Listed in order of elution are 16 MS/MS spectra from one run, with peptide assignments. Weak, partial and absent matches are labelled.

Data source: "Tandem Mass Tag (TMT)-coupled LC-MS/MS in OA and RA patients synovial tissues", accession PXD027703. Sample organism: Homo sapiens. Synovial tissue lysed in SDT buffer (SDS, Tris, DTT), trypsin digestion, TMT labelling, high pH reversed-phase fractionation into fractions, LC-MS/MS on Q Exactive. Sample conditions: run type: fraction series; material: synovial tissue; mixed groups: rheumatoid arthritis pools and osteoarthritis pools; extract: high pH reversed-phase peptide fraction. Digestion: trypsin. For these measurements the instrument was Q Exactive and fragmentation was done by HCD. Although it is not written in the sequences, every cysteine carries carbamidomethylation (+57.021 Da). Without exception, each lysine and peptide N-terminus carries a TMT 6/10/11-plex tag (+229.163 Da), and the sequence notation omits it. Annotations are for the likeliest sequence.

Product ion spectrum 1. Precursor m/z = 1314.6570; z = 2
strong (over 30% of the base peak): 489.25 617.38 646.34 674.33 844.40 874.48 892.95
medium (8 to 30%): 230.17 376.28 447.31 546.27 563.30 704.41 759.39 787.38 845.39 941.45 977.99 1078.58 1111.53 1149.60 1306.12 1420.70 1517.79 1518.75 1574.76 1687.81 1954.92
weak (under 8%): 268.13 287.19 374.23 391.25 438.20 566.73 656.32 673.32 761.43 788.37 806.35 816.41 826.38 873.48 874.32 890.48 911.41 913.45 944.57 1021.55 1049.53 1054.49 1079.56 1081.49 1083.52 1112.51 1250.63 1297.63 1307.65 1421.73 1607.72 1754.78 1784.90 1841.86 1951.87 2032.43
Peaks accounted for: 376.28: y(1), 447.31: y(2), 617.38: y(4), 704.41: y(5), 761.43: y(6), 874.48: y(7), 1021.55: y(8), 1078.58: y(9), 1517.79: y(14), 759.39: y(14)^2, 1784.90: y(17), 892.95: y(17)^2, 977.99: y(19)^2, 287.19: b(1), 374.23: b(2), 489.25: b(3), 546.27: b(4), 674.33: b(5), 787.38: b(6), 844.40: b(7), 941.45: b(8), 1054.49: b(9), 1111.53: b(10), 656.32: b(5)-H2O, 826.38: b(7)-H2O, 646.34: a(5), 816.41: a(7), 1083.52: a(10), 268.13: internal P[Oxidation]GP, 438.20: internal P[Oxidation]GPP[Oxidation]G, 230.17: tag ion
Best candidate: GSDGQP[Oxidation]GPP[Oxidation]GPP[Oxidation]GTAGFP[Oxidation]GSP[Oxidation]GAK, 0.70 / something else, 0.30

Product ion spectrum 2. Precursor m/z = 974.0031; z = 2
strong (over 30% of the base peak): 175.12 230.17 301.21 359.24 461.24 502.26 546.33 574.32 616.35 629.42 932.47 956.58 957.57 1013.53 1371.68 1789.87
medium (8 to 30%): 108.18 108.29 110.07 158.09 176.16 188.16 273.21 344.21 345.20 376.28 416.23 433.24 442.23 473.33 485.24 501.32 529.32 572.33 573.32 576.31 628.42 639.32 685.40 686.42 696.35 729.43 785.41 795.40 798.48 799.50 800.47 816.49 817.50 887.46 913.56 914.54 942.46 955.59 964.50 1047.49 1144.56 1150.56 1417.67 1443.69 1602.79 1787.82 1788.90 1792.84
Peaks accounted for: 175.12: y(1), 502.26: y(4), 887.46: y(8), 1602.79: y(15), 345.20: b(1), 416.23: b(2), 529.32: b(3), 616.35: b(4), 158.09: y(1)-NH3, 501.32: a(3), 230.17: tag ion
Best candidate: DALSSVQ[Deamidated]ESQVAQQAR, 0.35 / DALSSVQESQ[Deamidated]VAQQAR, 0.05 / something else, 0.60
Positional isomers that this scan does not fully resolve.

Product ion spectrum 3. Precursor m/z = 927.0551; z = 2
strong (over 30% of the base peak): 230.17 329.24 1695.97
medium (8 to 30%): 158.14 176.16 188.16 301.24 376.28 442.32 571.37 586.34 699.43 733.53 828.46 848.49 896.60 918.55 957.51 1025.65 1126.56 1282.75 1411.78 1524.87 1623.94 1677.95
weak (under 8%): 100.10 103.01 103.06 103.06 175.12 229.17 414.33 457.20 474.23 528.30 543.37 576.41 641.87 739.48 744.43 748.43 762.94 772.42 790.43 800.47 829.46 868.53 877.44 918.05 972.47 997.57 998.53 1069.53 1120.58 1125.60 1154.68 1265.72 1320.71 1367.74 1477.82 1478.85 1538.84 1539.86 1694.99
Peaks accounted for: 376.28: y(1), 733.53: y(2), 896.60: y(3), 1025.65: y(4), 1154.68: y(5), 1282.75: y(6), 641.87: y(6)^2, 1411.78: y(7), 1524.87: y(8), 762.94: y(8)^2, 329.24: b(1), 442.32: b(2), 571.37: b(3), 699.43: b(4), 828.46: b(5), 957.51: b(6), 1120.58: b(7), 1477.82: b(8), 1265.72: y(6)-NH3, 301.24: a(1), 414.33: a(2), 543.37: a(3), 800.47: a(5), 918.05: parent-H2O^2, 918.55: parent-NH3^2, 230.17: tag ion
Best candidate: VLEQEEYKK, 0.99
Mods: only the fixed ones
Bond coverage: 8 of 8
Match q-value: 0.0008

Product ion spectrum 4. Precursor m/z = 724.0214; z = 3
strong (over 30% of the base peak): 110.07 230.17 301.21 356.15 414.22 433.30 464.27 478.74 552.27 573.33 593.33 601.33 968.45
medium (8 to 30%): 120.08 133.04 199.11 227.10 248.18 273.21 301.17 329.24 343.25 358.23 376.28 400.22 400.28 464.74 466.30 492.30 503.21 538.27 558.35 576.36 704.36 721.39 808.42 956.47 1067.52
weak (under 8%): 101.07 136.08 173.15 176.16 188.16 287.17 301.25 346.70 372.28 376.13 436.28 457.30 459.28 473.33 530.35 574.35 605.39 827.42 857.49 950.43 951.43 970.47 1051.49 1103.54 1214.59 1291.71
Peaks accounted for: 376.28: y(1), 433.30: y(2), 593.33: y(3), 721.39: y(4), 808.42: y(5), 968.45: y(6), 1067.52: y(7), 1214.59: y(8), 301.21: b(1), 464.27: b(2), 601.33: b(3), 301.17: b(3)^2, 827.42: b(5), 414.22: b(5)^2, 956.47: b(6), 478.74: b(6)^2, 1103.54: b(7), 552.27: b(7)^2, 704.36: y(4)-NH3, 950.43: y(6)-H2O, 273.21: a(1), 436.28: a(2), 573.33: a(3), 199.11: internal PE-CO, 227.10: internal PE, 356.15: internal PEE, 376.13: internal CSQ, 503.21: internal PEEF, 101.07: imm Q, 110.07: imm H, 120.08: imm F, 133.04: imm C(cam), 136.08: imm Y, 230.17: tag ion, 951.43: y(6)-H2O M+1
Best candidate: AYHPEEFVCSQCGK, 0.99
Mods: only the fixed ones
Bond coverage: 12 of 13
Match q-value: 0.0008
Organism: Homo sapiens

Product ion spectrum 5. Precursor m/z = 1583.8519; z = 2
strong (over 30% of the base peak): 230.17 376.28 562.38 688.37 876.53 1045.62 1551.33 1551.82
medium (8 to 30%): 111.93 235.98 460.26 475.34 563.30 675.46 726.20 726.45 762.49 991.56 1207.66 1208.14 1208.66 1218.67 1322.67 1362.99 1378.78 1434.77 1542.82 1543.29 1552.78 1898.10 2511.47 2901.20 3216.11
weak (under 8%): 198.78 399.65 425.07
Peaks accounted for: 376.28: y(1), 475.34: y(2), 562.38: y(3), 675.46: y(4), 762.49: y(5), 876.53: y(6), 991.56: y(7), 1434.77: y(11), 460.26: b(2), 688.37: b(4), 1045.62: b(5), 230.17: tag ion
Best candidate: TEIDKPSQM[Oxidation]QVTDVQDNSISVK with an M+1 precursor, 0.75 / TEIDKP[Oxidation]SQMQVTDVQDNSISVK with an M+1 precursor, 0.20
Positional isomers that this scan does not fully resolve.
Organism: Homo sapiens

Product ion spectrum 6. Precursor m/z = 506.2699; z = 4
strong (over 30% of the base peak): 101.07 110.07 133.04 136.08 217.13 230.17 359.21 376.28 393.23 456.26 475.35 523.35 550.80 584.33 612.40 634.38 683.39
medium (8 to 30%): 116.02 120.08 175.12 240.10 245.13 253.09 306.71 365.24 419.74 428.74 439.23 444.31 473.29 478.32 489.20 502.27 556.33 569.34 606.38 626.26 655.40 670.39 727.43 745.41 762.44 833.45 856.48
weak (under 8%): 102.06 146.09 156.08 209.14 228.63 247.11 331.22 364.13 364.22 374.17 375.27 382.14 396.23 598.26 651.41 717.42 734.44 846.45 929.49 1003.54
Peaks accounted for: 376.28: y(1), 475.35: y(2), 612.40: y(3), 306.71: y(3)^2, 727.43: y(4), 364.22: y(4)^2, 856.48: y(5), 428.74: y(5)^2, 1003.54: y(6), 502.27: y(6)^2, 550.80: y(7)^2, 393.23: b(1), 634.38: b(3), 762.44: b(4), 419.74: y(5)-H2O^2, 745.41: b(4)-NH3, 365.24: a(1), 478.32: a(2), 606.38: a(3), 734.44: a(4), 217.13: internal PF-CO, 245.13: internal PF, 253.09: internal DH, 364.13: internal EDH-H2O, 374.17: internal PFE, 382.14: internal EDH, 489.20: internal PFED, 626.26: internal PFEDH, 101.07: imm Q, 102.06: imm E, 110.07: imm H, 120.08: imm F, 133.04: imm C(cam), 136.08: imm Y, 230.17: tag ion
Best candidate: YLQQCPFEDHVK, 0.99
Mods: only the fixed ones
Bond coverage: 10 of 11
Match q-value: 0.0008
Organism: Homo sapiens

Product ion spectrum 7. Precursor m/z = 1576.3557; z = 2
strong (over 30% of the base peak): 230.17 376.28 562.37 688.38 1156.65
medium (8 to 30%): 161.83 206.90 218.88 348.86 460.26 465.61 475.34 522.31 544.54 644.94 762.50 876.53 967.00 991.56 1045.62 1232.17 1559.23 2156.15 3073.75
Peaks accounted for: 376.28: y(1), 475.34: y(2), 562.37: y(3), 762.50: y(5), 876.53: y(6), 991.56: y(7), 460.26: b(2), 688.38: b(4), 1045.62: b(5), 230.17: tag ion
Best candidate: TEIDKPSQMQVTDVQDNSISVK with an M+2 precursor, 0.30 / TEIDKPSQMQ[Deamidated]VTDVQDNSISVK with an M+1 precursor, 0.30 / TEIDKPSQ[Deamidated]MQVTDVQDNSISVK with an M+1 precursor, 0.25 / TEIDKPSQMQVTDVQ[Deamidated]DNSISVK with an M+1 precursor, 0.05
The extra dalton could be deamidation or an isotope peak.
Organism: Homo sapiens

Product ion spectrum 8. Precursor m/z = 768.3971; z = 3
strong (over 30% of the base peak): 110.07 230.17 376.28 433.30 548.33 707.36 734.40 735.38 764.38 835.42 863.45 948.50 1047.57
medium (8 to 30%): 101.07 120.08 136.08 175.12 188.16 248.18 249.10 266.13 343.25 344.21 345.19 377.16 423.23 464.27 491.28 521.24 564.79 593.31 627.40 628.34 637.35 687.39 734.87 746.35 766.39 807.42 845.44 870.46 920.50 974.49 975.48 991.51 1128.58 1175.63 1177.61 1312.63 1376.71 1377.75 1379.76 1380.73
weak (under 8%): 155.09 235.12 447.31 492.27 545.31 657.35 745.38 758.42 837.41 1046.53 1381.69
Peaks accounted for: 376.28: y(1), 433.30: y(2), 548.33: y(3), 734.40: y(4), 863.45: y(5), 991.51: y(6), 1128.58: y(7), 564.79: y(7)^2, 344.21: b(1), 491.28: b(2), 707.36: b(4), 764.38: b(5), 835.42: b(6), 948.50: b(7), 1047.57: b(8), 1175.63: b(9), 845.44: y(5)-H2O, 974.49: y(6)-NH3, 807.42: a(6), 920.50: a(7), 266.13: internal QH, 101.07: imm Q, 110.07: imm H, 120.08: imm F, 230.17: tag ion
Best candidate: NFTDGALVQHQEWDGK, 0.99
Mods: only the fixed ones
Bond coverage: 14 of 15
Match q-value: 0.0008

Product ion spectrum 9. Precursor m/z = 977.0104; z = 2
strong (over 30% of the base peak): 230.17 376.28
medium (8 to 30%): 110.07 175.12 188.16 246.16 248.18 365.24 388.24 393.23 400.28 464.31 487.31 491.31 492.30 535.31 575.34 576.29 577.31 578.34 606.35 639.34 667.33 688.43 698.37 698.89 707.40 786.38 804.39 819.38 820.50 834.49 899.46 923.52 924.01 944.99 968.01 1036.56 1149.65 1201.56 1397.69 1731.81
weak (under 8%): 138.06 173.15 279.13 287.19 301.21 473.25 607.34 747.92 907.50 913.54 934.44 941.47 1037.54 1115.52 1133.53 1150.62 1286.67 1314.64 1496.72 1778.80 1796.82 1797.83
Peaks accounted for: 376.28: y(1), 491.31: y(2), 804.39: y(4), 1133.53: y(7), 287.19: b(1), 388.24: b(2), 535.31: b(3), 606.35: b(4), 707.40: b(5), 907.50: b(7), 1036.56: b(8), 1149.65: b(9), 786.38: y(4)-H2O, 899.46: y(5)-H2O, 1115.52: y(7)-H2O, 968.01: parent-H2O^2, 110.07: imm H, 230.17: tag ion
Best candidate: GTFATLSELH[Oxidation]CDK, 0.75 / something else, 0.25

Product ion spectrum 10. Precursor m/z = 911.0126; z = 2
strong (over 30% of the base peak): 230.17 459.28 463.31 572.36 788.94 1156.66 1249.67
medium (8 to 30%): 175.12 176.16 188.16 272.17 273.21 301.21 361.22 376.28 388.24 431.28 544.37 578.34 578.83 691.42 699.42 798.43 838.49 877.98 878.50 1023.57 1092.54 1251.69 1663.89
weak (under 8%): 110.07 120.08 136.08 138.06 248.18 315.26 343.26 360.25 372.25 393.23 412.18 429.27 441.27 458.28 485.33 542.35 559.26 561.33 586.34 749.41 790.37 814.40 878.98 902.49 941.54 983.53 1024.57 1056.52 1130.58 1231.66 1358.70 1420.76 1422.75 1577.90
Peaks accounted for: 376.28: y(1), 463.31: y(2), 578.34: y(3), 691.42: y(4), 838.49: y(5), 1023.57: y(7), 1249.67: y(9), 301.21: b(1), 388.24: b(2), 459.28: b(3), 572.36: b(4), 983.53: b(8), 1231.66: y(9)-H2O, 441.27: b(3)-H2O, 273.21: a(1), 360.25: a(2), 431.28: a(3), 544.37: a(4), 902.49: parent-NH3^2, 412.18: internal PEGQ, 559.26: internal PEGQF, 120.08: imm F, 230.17: tag ion
Best candidate: ASAIPEGQFIDSK, 0.99
Mods: only the fixed ones
Bond coverage: 10 of 12
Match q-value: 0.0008

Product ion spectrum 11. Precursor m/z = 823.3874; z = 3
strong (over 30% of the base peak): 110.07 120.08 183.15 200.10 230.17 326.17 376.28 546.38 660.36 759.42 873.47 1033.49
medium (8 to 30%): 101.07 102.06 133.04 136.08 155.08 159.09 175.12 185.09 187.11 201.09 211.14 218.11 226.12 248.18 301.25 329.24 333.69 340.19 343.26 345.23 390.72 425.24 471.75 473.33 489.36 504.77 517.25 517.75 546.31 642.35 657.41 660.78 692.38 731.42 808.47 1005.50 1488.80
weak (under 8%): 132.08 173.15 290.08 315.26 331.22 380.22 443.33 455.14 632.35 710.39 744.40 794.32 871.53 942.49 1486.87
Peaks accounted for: 218.11: y(2), 642.35: y(6), 331.22: b(1), 546.31: b(3), 660.36: b(4), 759.42: b(5), 873.47: b(6), 1033.49: b(7), 200.10: y(2)-H2O, 201.09: y(2)-NH3, 632.35: a(4), 1005.50: a(7), 326.17: internal PLD, 340.19: internal PIE, 425.24: internal PLDV, 455.14: internal CFM[Oxidation], 101.07: imm Q, 102.06: imm E, 120.08: imm F, 133.04: imm C(cam), 230.17: tag ion
Best candidate: TNTNVNCPIECFM[Oxidation]PLDVQA, 0.50 / TNTNVNCP[Oxidation]IECFMPLDVQA, 0.20 / TNTNVNCPIECFMP[Oxidation]LDVQA, 0.15
Positional isomers that this scan does not fully resolve.
Organism: Homo sapiens

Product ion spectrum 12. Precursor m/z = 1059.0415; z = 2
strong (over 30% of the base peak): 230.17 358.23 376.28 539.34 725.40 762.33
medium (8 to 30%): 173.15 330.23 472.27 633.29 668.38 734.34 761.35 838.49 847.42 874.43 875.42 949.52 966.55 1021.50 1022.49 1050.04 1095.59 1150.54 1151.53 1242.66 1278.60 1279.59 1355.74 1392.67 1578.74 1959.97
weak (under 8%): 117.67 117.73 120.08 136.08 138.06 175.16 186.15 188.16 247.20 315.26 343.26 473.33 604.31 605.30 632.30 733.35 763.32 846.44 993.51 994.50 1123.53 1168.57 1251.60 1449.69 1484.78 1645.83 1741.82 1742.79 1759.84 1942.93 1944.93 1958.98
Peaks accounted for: 376.28: y(1), 539.34: y(2), 668.38: y(3), 725.40: y(4), 838.49: y(5), 966.55: y(6), 1095.59: y(7), 1242.66: y(8), 1355.74: y(9), 1484.78: y(10), 1759.84: y(12), 358.23: b(1), 633.29: b(3), 762.33: b(4), 875.42: b(5), 1022.49: b(6), 1151.53: b(7), 1279.59: b(8), 1392.67: b(9), 1449.69: b(10), 1578.74: b(11), 949.52: y(6)-NH3, 330.23: a(1), 605.30: a(3), 734.34: a(4), 847.42: a(5), 1123.53: a(7), 1050.04: parent-H2O^2, 120.08: imm F, 136.08: imm Y, 230.17: tag ion
Best candidate: QN[Deamidated]CELFEQLGEYK, 0.30 / something else, 0.70

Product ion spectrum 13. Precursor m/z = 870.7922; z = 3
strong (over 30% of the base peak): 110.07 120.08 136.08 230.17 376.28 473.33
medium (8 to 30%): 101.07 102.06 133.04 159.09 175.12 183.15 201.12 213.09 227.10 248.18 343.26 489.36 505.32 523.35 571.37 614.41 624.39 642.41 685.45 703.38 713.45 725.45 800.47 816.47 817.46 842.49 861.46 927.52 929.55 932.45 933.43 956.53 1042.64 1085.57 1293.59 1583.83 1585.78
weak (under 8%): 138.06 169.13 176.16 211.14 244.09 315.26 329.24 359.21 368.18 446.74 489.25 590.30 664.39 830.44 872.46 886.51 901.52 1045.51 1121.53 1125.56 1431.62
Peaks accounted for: 175.12: y(1), 1121.53: y(9), 1293.59: y(11), 489.25: b(3), 590.30: b(4), 703.38: b(5), 816.47: b(6), 929.55: b(7), 1042.64: b(8), 102.06: imm E, 110.07: imm H, 120.08: imm F, 230.17: tag ion
Best candidate: SGDTLLLLHHGDFSAEEVFHR with an M+1 precursor, 0.75 / something else, 0.25

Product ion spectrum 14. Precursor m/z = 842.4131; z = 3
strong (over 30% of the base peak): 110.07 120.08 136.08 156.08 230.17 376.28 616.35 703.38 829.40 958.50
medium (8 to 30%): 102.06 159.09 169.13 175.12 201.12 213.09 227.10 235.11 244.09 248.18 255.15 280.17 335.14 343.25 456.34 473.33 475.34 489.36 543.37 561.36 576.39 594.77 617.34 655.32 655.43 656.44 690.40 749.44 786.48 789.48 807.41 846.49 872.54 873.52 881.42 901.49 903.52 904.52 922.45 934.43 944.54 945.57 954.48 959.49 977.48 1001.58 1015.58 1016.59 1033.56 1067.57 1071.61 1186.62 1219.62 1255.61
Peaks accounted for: 175.12: y(1), 829.40: y(7), 343.25: b(1), 456.34: b(2), 655.43: b(4), 786.48: b(5), 944.54: b(7), 102.06: imm E, 120.08: imm F, 230.17: tag ion
Best candidate: ILAQMTGTEFMQDPDEEALR with an M+1 precursor, 0.55 / something else, 0.45

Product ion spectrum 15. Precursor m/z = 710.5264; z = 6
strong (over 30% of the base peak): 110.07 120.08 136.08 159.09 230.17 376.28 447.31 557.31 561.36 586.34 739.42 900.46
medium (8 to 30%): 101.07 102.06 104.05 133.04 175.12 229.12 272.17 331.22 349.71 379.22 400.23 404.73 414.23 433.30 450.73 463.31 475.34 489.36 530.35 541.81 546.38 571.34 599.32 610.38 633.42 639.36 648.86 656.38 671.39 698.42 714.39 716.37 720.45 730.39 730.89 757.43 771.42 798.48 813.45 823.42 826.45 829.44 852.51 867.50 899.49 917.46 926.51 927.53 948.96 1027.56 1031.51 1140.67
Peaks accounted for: 376.28: y(1), 447.31: y(2), 561.36: y(3), 698.42: y(4), 349.71: y(4)^2, 926.51: y(6), 541.81: y(8)^2, 599.32: y(9)^2, 648.86: y(10)^2, 730.39: y(11)^2, 823.42: y(12)^2, 331.22: b(1), 557.31: b(3), 656.38: b(4), 757.43: b(5), 917.46: b(6), 948.96: b(15)^2, 739.42: b(5)-H2O, 229.12: internal EV, 101.07: imm Q, 102.06: imm E, 110.07: imm H, 120.08: imm F, 133.04: imm C(cam), 136.08: imm Y, 159.09: imm W, 230.17: tag ion, 730.89: y(11)^2 M+1
Best candidate: TPEVTCVVVDVSHEDPEVQFNWYVDGVEVHNAK with an M+2 precursor, 0.95
Mods: only the fixed ones
Bond coverage: 16 of 32
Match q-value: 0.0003
Organism: Homo sapiens

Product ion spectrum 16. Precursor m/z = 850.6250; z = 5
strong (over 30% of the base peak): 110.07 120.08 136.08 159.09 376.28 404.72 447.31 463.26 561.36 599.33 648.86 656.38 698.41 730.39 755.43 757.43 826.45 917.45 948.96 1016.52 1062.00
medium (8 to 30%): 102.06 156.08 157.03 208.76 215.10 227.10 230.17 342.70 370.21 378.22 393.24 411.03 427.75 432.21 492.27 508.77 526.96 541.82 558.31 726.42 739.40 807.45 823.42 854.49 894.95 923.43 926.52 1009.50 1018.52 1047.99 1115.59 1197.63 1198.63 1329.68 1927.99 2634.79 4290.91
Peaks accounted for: 376.28: y(1), 447.31: y(2), 561.36: y(3), 698.41: y(4), 926.52: y(6), 541.82: y(8)^2, 1197.63: y(9), 599.33: y(9)^2, 648.86: y(10)^2, 730.39: y(11)^2, 823.42: y(12)^2, 1018.52: y(15)^2, 656.38: b(4), 757.43: b(5), 917.45: b(6), 1016.52: b(7), 1115.59: b(8), 1329.68: b(10), 1009.50: y(15)-H2O^2, 215.10: internal VD, 227.10: internal PE, 102.06: imm E, 110.07: imm H, 120.08: imm F, 136.08: imm Y, 159.09: imm W, 230.17: tag ion, 1198.63: y(9) M+1
Best candidate: TPEVTCVVVDVSQEDPEVQFN[Deamidated]WYVDGVEVHNAK with an M+1 precursor, 0.50 / TPEVTCVVVDVSQEDPEVQFNWYVDGVEVHNAK with an M+2 precursor, 0.15 / TPEVTCVVVDVSQ[Deamidated]EDPEVQFNWYVDGVEVHNAK with an M+1 precursor, 0.10 / TPEVTCVVVDVSQEDPEVQ[Deamidated]FNWYVDGVEVHNAK with an M+1 precursor, 0.10
The extra dalton could be deamidation or an isotope peak.
Organism: Homo sapiens